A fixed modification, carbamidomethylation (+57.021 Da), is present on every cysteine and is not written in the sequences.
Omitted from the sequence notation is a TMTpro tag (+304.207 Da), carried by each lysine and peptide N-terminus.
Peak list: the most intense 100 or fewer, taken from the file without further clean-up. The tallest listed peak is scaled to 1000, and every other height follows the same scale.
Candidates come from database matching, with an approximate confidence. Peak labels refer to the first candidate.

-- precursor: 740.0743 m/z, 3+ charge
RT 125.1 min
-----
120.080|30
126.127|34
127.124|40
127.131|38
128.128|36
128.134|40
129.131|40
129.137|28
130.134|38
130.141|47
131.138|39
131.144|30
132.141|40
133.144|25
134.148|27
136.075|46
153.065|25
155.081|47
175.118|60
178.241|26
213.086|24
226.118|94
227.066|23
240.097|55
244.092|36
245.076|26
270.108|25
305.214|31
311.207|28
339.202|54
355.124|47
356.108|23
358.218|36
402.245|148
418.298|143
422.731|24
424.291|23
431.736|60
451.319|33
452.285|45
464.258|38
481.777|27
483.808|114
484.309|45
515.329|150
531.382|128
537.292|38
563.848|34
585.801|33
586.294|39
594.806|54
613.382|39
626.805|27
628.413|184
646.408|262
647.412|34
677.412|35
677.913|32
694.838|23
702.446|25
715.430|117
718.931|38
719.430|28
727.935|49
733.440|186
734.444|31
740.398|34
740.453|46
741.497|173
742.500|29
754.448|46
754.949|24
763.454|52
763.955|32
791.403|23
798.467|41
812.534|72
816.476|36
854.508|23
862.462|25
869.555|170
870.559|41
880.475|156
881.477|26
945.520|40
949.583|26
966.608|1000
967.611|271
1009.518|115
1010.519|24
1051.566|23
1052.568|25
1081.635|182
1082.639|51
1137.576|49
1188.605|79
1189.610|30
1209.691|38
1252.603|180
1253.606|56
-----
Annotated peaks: 126.127 -> reporter ion | 127.124 -> reporter ion | 127.131 -> reporter ion | 128.128 -> reporter ion | 128.134 -> reporter ion | 129.131 -> reporter ion | 129.137 -> reporter ion | 130.134 -> reporter ion | 130.141 -> reporter ion | 131.138 -> reporter ion | 131.144 -> reporter ion | 132.141 -> reporter ion | 133.144 -> reporter ion | 134.148 -> reporter ion | 155.081 -> int(PG) | 175.118 -> y1 | 213.086 -> int(DP) | 226.118 -> int(PGA) | 244.092 -> int(QD) | 270.108 -> int(DPG) | 305.214 -> cleaved tag | 339.202 -> int(PGAL) | 402.245 -> y4 | 418.298 -> b1 | 452.285 -> int(PGALL) | 483.808 -> y10++ | 484.309 -> y10++ 13C | 515.329 -> y5 | 531.382 -> b2 | 628.413 -> y6 | 646.408 -> b3 | 647.412 -> b3 13C | 715.430 -> b4-H2O | 733.440 -> b4 | 734.444 -> b4 13C | 812.534 -> y8 | 816.476 -> b5-CH4SO | 862.462 -> b5-H2O | 869.555 -> y9 | 870.559 -> y9 13C | 880.475 -> b5 | 881.477 -> b5 13C | 945.520 -> b6-CH4SO | 949.583 -> y10-NH3 | 966.608 -> y10 | 967.611 -> y10 13C | 1009.518 -> b6 | 1010.519 -> b6 13C | 1081.635 -> y11 | 1082.639 -> y11 13C | 1137.576 -> b7 | 1188.605 -> b8-CH4SO | 1189.610 -> b8-CH4SO 13C | 1209.691 -> y12 | 1252.603 -> b8 | 1253.606 -> b8 13C
Match: LLDSM[+15.9949]EQDPGALLLGAVR
Confidence: confident
PTMs: oxidation on M5; Elemental formula: C90[13C]7H165N23[15N]2O31S; Calculated mass: 2217.2000 Da; Bonds covered: 14 of 17; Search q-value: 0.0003; From protein: Vacuolar fusion protein MON1 homolog B (MON1B, Q7L1V2); Position in protein: 232-249; Residues whose order the peaks leave open: A11-L12, G15-V17

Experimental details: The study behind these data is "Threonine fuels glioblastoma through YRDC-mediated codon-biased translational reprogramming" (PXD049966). Sampled organism(s): Homo sapiens. Conditions of this sample: strain: GSC456; material: glioblastoma stem cells; health: glioblastoma; fraction: 04. Peptides were produced with trypsin as the protease. Instrument: Orbitrap Fusion Lumos; fragmentation: HCD.